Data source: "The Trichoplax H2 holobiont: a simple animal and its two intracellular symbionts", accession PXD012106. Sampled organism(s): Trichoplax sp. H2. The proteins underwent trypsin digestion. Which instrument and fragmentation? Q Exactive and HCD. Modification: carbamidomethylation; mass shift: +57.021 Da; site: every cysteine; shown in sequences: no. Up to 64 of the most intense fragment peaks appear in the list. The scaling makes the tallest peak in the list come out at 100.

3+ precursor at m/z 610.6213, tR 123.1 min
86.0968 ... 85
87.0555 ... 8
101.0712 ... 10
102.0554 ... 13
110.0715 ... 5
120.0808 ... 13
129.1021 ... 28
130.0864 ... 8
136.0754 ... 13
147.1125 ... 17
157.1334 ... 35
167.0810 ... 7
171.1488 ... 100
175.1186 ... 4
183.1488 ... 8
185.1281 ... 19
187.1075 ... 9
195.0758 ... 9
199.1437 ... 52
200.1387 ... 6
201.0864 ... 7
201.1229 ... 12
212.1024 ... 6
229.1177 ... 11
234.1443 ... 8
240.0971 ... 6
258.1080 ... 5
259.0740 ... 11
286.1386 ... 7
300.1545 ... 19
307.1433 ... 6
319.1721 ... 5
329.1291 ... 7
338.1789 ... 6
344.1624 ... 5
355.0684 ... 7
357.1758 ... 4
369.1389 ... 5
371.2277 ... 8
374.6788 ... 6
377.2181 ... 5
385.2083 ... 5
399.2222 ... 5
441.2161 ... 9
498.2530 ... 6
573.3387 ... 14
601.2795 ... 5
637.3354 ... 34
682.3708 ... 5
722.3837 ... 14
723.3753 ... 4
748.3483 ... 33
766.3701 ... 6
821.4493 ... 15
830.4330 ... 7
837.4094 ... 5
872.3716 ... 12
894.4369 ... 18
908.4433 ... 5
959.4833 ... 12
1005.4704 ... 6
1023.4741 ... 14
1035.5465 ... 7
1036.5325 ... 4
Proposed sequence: NKVDEDGNPLPCALCK
How sure: 90%
Modifications: only the fixed ones
Monoisotopic mass: 1828.8448 Da
Matched intensity: 26%
Backbone bonds with an ion: 4 of 15
Observed mass: 1828.842 Da
Annotation:
- y(1), 147.1125
- y(2), 307.1433
- y(6), 748.3483
- y(6)++, 374.6788
- b(8), 872.3716
- y(1)-H2O, 129.1021
- y(1)-NH3, 130.0864
- a(1), 87.0555
- internal-PCA, 329.1291
- imm. L/I, 86.0968
- imm. E, 102.0554
Probably mixed in: IADVVYQNAVK (2+, m/z 610.34): b(2) 185.1281, b(3) 300.1545, b(4) 399.2222, y(6) 722.3837, y(7) 821.4493, y(9) 1035.5465